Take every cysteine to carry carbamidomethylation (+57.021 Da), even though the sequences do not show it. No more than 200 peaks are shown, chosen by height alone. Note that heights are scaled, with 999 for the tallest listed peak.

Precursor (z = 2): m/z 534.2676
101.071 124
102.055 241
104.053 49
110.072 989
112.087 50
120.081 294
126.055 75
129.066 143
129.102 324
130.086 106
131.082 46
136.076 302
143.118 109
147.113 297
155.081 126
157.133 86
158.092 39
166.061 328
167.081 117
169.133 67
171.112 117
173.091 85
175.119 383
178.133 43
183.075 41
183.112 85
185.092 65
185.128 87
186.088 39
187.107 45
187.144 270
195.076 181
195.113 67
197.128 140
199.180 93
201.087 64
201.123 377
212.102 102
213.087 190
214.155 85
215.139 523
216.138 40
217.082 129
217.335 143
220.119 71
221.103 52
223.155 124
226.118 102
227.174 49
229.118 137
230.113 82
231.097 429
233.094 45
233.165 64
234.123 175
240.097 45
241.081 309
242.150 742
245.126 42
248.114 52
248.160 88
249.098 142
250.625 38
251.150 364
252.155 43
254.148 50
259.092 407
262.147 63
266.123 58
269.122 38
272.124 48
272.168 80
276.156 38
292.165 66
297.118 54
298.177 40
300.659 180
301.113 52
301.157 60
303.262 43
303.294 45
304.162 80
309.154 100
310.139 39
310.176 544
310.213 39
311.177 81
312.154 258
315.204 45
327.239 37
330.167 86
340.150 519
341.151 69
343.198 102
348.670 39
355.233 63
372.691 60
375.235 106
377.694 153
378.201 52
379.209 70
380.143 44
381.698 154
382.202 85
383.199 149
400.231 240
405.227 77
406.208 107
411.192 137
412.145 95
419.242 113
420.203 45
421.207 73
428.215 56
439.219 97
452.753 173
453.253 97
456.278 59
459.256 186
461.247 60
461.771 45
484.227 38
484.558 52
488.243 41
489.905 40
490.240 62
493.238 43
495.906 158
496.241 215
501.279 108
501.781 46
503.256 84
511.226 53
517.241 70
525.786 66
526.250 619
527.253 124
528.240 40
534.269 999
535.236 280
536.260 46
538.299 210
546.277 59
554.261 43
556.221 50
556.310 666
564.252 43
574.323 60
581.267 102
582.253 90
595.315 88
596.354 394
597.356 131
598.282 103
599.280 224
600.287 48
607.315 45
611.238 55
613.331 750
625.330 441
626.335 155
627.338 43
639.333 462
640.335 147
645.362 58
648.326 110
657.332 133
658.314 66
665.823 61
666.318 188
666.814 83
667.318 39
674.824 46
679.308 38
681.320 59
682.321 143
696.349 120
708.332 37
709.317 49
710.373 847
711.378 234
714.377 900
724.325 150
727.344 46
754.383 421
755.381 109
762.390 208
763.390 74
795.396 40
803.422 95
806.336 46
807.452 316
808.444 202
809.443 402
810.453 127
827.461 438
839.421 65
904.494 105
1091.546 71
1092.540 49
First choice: EEVALSEYK
Confidence: very strong, 99%
Modified residues: none | Formula: C47H74N10O18 | Error: +2.2 ppm | Explained intensity: 27% | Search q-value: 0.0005 | Protein: Microtubule-associated protein 2 (MAP2, P11137) | Position in protein: 1357-1365 | Organism: Homo sapiens | Precursor neutral mass: 1066.521 Da | Order not shown by the fragments: none
Peak identities: 147.113 (y1), 310.176 (y2), 439.219 (y3), 526.250 (y4), 639.333 (y5), 710.373 (y6), 809.443 (y7), 405.227 (y7 2+), 259.092 (b2), 129.102 (y1-H2O), 130.086 (y1-NH3), 292.165 (y2-H2O), 421.207 (y3-H2O), 241.081 (b2-H2O), 340.150 (b3-H2O), 411.192 (b4-H2O), 102.055 (a1), 231.097 (a2), 330.167 (a3), 534.269 (p 2+), 380.143 (int(SEY)), 136.076 (immonium Y), 311.177 (y2 isotope), 341.151 (b3-H2O isotope), 527.253 (y4 isotope), 640.335 (y5 isotope), 711.378 (y6 isotope), 810.453 (y7 isotope)
Probable second peptide in the scan: QGQDVAPPPNPVPQR (3+, m/z 533.95): 175.119 (y1), 186.088 (b2), 400.231 (y3), 528.240 (b5), 596.354 (y5), 599.280 (b6), 807.452 (y7), 904.494 (y8)

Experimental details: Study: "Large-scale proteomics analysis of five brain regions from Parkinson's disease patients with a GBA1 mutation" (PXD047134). The origin of the sample is Homo sapiens. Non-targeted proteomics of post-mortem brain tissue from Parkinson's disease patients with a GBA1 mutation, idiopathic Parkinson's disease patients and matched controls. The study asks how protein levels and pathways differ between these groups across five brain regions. Digestion of the proteins employed trypsin. Data were collected with HCD fragmentation on Q Exactive HF.